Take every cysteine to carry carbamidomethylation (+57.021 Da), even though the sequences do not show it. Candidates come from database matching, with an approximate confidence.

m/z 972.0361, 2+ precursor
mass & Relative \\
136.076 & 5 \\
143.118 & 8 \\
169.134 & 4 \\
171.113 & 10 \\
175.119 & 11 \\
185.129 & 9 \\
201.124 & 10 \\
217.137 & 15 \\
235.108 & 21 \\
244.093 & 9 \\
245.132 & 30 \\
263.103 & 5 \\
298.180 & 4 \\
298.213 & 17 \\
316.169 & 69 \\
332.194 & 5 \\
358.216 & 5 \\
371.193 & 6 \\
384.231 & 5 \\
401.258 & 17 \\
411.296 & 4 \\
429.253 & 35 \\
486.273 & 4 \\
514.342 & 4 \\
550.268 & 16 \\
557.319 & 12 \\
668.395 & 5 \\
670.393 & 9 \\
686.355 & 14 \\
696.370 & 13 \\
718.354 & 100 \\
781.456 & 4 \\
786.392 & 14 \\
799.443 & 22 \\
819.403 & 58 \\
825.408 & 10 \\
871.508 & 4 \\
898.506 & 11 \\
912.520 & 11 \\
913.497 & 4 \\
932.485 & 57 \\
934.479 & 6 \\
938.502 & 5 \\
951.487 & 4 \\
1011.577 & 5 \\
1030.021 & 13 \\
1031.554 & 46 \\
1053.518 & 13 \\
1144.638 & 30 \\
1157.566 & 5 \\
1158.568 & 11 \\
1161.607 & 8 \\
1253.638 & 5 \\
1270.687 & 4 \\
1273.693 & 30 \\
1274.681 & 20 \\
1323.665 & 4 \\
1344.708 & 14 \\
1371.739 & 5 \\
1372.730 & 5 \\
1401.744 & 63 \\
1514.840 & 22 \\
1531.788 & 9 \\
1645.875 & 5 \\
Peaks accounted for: y5 = 550.268, y7 = 718.354, y8 = 819.403, y9 = 932.485, y10 = 1031.554, y11 = 1144.638, y12 = 1273.693, y13 = 1344.708, y14 = 1401.744, y15 = 1514.840, b2 = 245.132, b3 = 316.169, b4 = 429.253, b7 = 670.393, b8 = 799.443, b9 = 912.520, b10 = 1011.577, a2 = 217.137, a4 = 401.258, internal LG-CO = 143.118, internal LG = 171.113, internal LA = 185.129, internal LAL = 298.213, internal LGAE = 371.193, internal LALL = 411.296
Best hit: MLALLGAELVLTPASQGMK (moderate); or MLALLGAELVLTPAAQGM[Oxidation]K (very low)
Precursor neutral mass: 1942.058 Da

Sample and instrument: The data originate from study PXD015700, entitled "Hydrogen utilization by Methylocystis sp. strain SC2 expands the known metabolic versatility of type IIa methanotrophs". Sampled organism(s): Methylocystis hydrogenophila. Sample details: strain: SC2; material: cells. The protease used was trypsin. Acquisition was done on Q Exactive.